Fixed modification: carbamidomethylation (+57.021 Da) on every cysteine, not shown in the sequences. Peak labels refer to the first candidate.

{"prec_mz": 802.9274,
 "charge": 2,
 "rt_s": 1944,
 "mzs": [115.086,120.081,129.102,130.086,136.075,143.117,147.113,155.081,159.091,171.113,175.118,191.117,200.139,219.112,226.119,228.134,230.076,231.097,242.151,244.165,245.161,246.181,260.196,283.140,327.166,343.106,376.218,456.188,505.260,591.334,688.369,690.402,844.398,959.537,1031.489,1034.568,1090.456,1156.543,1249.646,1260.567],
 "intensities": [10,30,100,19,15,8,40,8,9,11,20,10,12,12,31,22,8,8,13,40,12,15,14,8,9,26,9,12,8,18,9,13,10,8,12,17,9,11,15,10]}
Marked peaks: y1-H2O+ at 129.102, y1+ at 147.113, b3+ at 228.134, y1-NH3+ at 130.086, y5+ at 591.334, y10+ at 1034.568, y2+ at 260.196, y6+ at 690.402, a3+ at 200.139
Peptide matches:
- GGLQSQSGTVVTTEIK - 90%
Modifications: none; Formula: C67H117N19O26; Theoretical neutral mass: 1603.8417 Da; Share of listed intensity explained: 38%; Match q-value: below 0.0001; Species: Homo sapiens; Residues the ladder does not order: G1-L3, Q4-Q6, S7-V10, T12-E14

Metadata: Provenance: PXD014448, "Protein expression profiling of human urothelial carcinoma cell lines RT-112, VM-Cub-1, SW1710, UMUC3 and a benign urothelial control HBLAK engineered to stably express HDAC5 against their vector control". Source organism: Homo sapiens. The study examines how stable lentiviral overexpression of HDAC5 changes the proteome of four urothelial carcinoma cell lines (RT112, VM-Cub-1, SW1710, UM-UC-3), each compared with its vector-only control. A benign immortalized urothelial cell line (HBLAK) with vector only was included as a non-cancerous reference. Recorded for this sample: strain: UM-UC-3; material: cultured cells; genotype: HDAC5 overexpression (lentiviral); health: urothelial carcinoma; medium: DMEM GlutaMAX with 10% fetal calf serum. Enzyme used for proteolysis: trypsin. Mass spectrometer Q Exactive, fragmentation HCD.